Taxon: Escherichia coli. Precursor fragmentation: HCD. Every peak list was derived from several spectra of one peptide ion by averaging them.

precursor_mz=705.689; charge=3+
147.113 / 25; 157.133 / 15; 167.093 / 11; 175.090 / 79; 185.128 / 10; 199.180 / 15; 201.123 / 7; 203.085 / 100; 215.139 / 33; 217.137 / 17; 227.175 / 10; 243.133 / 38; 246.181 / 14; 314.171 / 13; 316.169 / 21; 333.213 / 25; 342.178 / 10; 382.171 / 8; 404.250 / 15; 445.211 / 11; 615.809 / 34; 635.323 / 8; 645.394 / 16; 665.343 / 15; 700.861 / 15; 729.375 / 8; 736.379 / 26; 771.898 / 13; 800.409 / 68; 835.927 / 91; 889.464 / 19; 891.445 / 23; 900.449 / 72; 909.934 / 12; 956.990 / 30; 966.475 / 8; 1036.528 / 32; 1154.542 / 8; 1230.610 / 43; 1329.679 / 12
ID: AMIEAGAAAVH[Carbamidomethyl]FEDQLASVK (secure)
Monoisotopic mass: 2114.0466 Da | Cleavages seen: 16 of 19 | From protein: Isocitrate lyase (aceA, P0A9G6) | Location: 174-193 | Taxon: Escherichia coli | Residues the ladder does not order: A1-M2, E13-D14, Q15-L16
Assignments:
147.113 → y1
157.133 → LA-CO internal
175.090 → a2
185.128 → LA internal
203.085 → b2
215.139 → IE-CO internal
243.133 → IE internal
246.181 → y2
314.171 → IEA internal
316.169 → b3
333.213 → y3
404.250 → y4
445.211 → b4
615.809 → y10^2
645.394 → y6
665.343 → y11^2
700.861 → y12^2
736.379 → y13^2
771.898 → y14^2
800.409 → y15^2
835.927 → y16^2
889.464 → y8
891.445 → y17-H2O^2
900.449 → y17^2
956.990 → y18^2
1036.528 → y9
1230.610 → y10
1329.679 → y11